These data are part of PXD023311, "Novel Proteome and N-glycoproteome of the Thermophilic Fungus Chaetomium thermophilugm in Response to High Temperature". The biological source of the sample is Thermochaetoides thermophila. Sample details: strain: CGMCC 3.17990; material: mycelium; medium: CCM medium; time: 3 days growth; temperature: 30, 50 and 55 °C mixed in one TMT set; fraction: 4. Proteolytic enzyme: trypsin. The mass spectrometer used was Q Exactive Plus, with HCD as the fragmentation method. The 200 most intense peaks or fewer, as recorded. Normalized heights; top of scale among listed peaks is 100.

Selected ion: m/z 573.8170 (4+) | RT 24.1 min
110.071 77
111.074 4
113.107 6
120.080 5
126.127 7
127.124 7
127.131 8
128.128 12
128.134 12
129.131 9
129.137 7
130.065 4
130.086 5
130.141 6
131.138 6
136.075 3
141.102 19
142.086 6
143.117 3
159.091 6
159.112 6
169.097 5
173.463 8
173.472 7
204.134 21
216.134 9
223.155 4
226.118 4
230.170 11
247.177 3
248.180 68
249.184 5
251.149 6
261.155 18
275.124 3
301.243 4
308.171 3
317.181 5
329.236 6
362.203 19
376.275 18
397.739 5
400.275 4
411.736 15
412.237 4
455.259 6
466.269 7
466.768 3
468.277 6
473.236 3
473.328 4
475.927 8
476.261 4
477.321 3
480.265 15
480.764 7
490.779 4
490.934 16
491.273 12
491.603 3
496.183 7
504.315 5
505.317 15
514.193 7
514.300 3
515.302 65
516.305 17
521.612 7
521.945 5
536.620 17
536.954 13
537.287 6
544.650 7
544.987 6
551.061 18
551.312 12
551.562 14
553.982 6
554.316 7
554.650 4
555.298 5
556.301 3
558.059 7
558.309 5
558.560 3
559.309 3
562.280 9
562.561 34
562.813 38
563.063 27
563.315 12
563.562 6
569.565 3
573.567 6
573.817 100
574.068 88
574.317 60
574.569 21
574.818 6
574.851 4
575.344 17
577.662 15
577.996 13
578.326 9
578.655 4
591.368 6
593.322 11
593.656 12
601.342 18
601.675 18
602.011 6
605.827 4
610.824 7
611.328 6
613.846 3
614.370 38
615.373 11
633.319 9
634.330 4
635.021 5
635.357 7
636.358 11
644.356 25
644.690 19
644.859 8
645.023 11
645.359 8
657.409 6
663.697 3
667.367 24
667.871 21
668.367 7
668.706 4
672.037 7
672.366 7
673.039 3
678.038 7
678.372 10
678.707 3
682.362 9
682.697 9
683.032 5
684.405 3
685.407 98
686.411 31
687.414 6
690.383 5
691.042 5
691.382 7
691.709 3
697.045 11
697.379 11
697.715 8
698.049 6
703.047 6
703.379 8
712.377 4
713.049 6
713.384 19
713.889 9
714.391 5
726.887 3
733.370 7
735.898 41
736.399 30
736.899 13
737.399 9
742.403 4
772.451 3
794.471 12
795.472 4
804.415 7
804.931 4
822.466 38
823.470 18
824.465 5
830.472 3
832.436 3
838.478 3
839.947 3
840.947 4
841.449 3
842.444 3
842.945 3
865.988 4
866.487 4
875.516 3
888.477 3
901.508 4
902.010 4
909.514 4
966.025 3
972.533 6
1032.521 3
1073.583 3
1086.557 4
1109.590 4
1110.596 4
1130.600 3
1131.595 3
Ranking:
* [+229.1629]-VADVAHHITAWAAE[+57.0215]TGK[+229.1629] (confidence 40%)
* none of these (confidence 60%)
Observed mass: 2291.239 Da
Fragment ions:
110.07: imm H
111.07: imm H M+1
126.13: reporter
127.12: reporter
127.13: reporter
128.13: reporter
128.13: reporter
129.13: reporter
129.14: reporter
130.14: reporter
131.14: reporter
159.09: imm W
223.16: internal-HI-CO
230.17: cleaved tag
251.15: internal-HI
275.12: internal-HH
301.24: a1+
308.17: internal-VAH
329.24: b1+
376.28: y1+
400.28: b2+
411.74: b6++
412.24: b6++ M+1
480.27: b7++
480.76: b7++ M+1
490.93: y11+++
491.27: y11+++ M+1
491.60: y11+++ M+2
515.30: b3+
516.31: b3+ M+1
536.62: y12+++
536.95: y12+++ M+1
537.29: y12+++ M+2
569.57: parent-NH3++++
573.82: parent++++
574.07: parent++++ M+1
574.32: parent++++ M+2
574.57: parent++++ M+3
593.32: y14+++
593.66: y14+++ M+1
610.82: y9++
611.33: y9++ M+1
613.85: b10-H2O++
614.37: b4+
615.37: b4+ M+1
657.41: a5+
667.37: y10++
667.87: y10++ M+1
668.37: y10++ M+2
685.41: b5+
686.41: b5+ M+1
687.41: b5+ M+2
726.89: y11-H2O++
735.90: y11++
736.40: y11++ M+1
736.90: y11++ M+2
737.40: y11++ M+3
742.40: b12-H2O++
794.47: a6+
795.47: a6+ M+1
822.47: b6+
823.47: b6+ M+1
839.95: y13++